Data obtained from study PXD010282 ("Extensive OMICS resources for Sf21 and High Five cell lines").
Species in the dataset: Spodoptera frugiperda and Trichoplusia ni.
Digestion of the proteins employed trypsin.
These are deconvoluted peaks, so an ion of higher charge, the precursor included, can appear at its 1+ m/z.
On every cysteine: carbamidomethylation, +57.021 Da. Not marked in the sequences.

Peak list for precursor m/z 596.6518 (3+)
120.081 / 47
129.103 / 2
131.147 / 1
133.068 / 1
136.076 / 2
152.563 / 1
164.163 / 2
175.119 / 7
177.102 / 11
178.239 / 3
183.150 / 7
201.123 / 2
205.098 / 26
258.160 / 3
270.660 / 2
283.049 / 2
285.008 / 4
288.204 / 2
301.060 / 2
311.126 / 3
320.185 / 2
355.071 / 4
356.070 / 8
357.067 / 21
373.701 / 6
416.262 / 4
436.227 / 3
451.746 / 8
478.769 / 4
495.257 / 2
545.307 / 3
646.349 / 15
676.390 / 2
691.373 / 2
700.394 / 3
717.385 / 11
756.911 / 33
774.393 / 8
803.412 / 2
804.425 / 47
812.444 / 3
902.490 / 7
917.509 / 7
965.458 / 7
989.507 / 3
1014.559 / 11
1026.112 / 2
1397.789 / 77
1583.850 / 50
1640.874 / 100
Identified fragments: 175.119 is y1, 288.204 is y2, 416.262 is y3, 545.307 is y4, 646.349 is y5, 717.385 is y6, 804.425 is y7, 917.509 is y8, 1014.559 is y9, 756.911 is y13 2+, 1583.850 is y14, 1640.874 is y15, 205.098 is b2, 774.393 is b7, 436.227 is b8 2+, 691.373 is y12-NH3 2+, 177.102 is a2, 201.123 is internal-IS, 120.081 is imm F
First choice: FGANN[+0.9840]RLPISATEQLR, probability 55%; alternatively FGAN[+0.9840]NRLPISATEQLR, probability 40%
Protein's organism: Trichoplusia ni